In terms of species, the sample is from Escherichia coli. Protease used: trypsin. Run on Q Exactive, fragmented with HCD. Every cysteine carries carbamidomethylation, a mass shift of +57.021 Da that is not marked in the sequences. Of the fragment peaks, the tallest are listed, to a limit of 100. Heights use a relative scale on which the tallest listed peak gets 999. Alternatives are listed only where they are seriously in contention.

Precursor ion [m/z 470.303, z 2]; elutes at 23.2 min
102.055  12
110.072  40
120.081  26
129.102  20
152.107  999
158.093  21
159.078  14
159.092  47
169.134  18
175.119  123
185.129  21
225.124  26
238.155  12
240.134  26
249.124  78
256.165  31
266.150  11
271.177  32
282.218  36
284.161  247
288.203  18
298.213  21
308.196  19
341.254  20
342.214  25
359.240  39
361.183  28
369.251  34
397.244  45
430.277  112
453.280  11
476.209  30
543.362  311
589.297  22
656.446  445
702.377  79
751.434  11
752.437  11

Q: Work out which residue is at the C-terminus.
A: Arginine (R).

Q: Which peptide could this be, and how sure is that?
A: SK(cr)ILAAIR
Certainty: 99%

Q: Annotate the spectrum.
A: y1 175.119, y2 288.203, y3 359.240, y4 430.277, y5 543.362, y6 656.446, b2 284.161, b3 397.244, y1-NH3 158.093, y2-NH3 271.177, y3-NH3 342.214, b2-H2O 266.150, a2 256.165, a3 369.251, internal-LA 185.129, internal-ILA 298.213

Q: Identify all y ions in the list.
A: y1, y2, y3, y4, y5 and y6.

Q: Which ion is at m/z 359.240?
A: mz=359.240; ion=y3; description=the last 3 residues (AIR), charge 1+

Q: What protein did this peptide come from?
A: Lysine--tRNA ligase, heat inducible (lysU, P0A8N6), residues 188 to 195.